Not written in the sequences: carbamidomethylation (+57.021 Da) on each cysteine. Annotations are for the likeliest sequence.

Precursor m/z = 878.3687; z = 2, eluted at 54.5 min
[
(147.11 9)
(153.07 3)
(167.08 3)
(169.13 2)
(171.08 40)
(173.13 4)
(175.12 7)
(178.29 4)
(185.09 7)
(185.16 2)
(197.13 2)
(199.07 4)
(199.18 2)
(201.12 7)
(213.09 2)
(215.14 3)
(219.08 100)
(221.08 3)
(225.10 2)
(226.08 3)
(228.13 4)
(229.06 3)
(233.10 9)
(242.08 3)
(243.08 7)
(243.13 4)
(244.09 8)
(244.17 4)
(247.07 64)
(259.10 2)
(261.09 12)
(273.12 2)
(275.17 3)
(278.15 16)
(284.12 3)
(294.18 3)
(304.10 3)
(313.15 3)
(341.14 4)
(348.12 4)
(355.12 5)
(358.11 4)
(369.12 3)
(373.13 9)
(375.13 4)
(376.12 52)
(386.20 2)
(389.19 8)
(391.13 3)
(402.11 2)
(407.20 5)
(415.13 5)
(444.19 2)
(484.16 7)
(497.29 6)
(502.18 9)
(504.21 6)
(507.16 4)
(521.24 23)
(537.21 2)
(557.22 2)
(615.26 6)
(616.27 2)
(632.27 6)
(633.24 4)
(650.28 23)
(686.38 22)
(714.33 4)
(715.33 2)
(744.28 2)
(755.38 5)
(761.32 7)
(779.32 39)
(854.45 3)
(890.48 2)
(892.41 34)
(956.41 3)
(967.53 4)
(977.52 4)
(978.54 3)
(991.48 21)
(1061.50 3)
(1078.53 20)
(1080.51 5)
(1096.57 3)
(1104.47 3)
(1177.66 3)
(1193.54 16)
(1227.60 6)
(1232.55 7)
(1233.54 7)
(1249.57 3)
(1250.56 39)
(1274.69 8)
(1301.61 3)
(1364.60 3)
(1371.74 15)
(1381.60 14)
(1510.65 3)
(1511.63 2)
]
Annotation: y1 +K 147.11, y2 +M 278.15, y3 +E 407.20, y4 +N 521.24, y5 +E 650.28, y6 +E 779.32, y7 +I 892.41, y8 +V 991.48, y11 +GNS 1249.57, b2 +DM 247.07, b3 +E 376.12, b4 +M 507.16, y3-H2O 389.19, y4-NH3 504.21, y5-H2O 632.27, y6-H2O 761.32, y11-NH3 1232.55, b2-H2O 229.06, b3-H2O 358.11, a2 219.08, a3 348.12, int. IE-CO 215.14, int. EN-H2O 226.08, int. ME-CO 233.10, int. ME-H2O 243.08, int. IE 243.13, int. EN 244.09, int. ME 261.09, int. EEN-H2O 355.12, int. EEN 373.13, int. NEM 375.13, int. EENE 502.18, y11-NH3 isotope 1233.54
Best match: DMEMGNSVIEENEMK
Confidence: 99%
Modified residues: none | Formula: C69H114N18O29S3 | Theoretical neutral mass: 1754.7161 Da | Precursor mass error: +3.8 ppm | Matched intensity: 57% | Protein: Amino acid transporter (SLC1A3, A0A6J2E3W9) | Protein positions: 506-520 | Order taken from the database: D1-M2, G5-S7

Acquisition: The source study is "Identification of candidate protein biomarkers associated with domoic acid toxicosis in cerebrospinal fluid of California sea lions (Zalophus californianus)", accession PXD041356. The sample under study is from Zalophus californianus. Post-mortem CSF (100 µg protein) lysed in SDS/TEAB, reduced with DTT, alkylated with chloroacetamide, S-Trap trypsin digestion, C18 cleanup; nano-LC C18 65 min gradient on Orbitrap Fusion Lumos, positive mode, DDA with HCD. Experimental condition: material: cerebrospinal fluid; setting: stranded animals in rehabilitation, collected post-mortem. The sample was digested using trypsin. Which instrument? Orbitrap Fusion Lumos.